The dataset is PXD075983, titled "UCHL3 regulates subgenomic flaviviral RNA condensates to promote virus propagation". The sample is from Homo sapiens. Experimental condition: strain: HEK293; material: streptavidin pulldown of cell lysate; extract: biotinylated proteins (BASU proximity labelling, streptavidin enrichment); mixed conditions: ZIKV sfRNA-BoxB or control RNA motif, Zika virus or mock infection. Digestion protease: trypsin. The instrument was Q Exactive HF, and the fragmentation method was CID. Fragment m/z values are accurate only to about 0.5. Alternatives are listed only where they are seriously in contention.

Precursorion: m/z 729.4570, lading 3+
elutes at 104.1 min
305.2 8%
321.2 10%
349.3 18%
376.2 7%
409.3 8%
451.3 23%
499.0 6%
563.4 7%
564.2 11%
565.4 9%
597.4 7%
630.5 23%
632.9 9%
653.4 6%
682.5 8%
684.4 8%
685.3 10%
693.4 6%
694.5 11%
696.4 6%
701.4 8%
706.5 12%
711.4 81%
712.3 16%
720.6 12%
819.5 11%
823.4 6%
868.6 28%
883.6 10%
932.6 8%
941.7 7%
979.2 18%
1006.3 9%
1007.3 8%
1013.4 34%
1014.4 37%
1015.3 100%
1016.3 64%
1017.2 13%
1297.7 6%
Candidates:
#1 (tmtpro)-ATTQILEELK(tmtpro)K(tmtpro): probable, 90%
Monoisotopic mass: 2185.3504 Da
Error: -0.5 ppm
Cleavages seen: 8 of 10
From protein: Centromere protein F (CENPF, P49454)
Species: Homo sapiens
Peak assignments:
376.2 → b1
451.3 → y1
499.0 → y3 2+
563.4 → y4 2+
684.4 → y6 2+
706.5 → b4
819.5 → b5
868.6 → b10 2+
883.6 → y2
932.6 → b6